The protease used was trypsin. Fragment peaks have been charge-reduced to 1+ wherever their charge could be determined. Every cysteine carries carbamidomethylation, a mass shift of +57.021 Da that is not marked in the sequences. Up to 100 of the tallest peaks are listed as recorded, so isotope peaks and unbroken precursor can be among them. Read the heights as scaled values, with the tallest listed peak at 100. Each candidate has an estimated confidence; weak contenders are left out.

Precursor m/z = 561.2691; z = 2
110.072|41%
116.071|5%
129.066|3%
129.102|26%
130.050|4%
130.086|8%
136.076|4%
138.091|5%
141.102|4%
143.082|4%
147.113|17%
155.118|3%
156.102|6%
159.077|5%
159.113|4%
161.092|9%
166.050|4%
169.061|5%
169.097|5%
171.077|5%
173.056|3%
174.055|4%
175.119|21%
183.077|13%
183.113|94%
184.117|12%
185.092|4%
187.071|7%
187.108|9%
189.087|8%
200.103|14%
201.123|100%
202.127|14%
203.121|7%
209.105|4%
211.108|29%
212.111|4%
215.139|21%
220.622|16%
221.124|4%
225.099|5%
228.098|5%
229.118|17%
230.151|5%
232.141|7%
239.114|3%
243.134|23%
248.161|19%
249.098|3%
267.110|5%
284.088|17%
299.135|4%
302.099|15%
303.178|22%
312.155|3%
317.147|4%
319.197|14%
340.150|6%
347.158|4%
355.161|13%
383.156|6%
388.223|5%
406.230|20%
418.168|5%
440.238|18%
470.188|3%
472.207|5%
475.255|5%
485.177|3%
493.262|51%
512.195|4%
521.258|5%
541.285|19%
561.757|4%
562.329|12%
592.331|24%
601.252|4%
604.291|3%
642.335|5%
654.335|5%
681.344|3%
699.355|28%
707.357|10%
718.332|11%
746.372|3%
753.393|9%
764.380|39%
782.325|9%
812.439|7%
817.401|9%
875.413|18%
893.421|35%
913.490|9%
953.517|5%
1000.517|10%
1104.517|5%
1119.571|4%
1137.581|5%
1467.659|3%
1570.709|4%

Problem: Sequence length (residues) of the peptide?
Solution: Residues: 11.

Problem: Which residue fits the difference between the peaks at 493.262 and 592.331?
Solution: The step is 99.069; valine (V) has residue mass 99.068 and matches it.

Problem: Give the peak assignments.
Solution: [(147.113, "y_1"), (248.161, "y_2"), (319.197, "y_3"), (406.230, "y_4"), (493.262, "y_5"), (592.331, "y_6"), (707.357, "y_7"), (764.380, "y_8"), (893.421, "y_9"), (229.118, "b_2"), (129.102, "y_1-18"), (130.086, "y_1-17"), (230.151, "y_2-18"), (388.223, "y_4-18"), (475.255, "y_5-18"), (746.372, "y_8-18"), (875.413, "y_9-18"), (211.108, "b_2-18"), (340.150, "b_3-18"), (512.195, "b_5-18"), (201.123, "a_2"), (284.088, "internal-EGD-18"), (302.099, "internal-EGD"), (347.158, "internal-SSAT"), (202.127, "a_2+i"), (212.111, "b_2-18+i")]

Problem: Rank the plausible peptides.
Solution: EVEGDVSSATK
P(correct): 0.99

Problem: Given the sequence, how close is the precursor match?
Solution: Referenced to the computed m/z of 561.2697, the error is -1.0 ppm.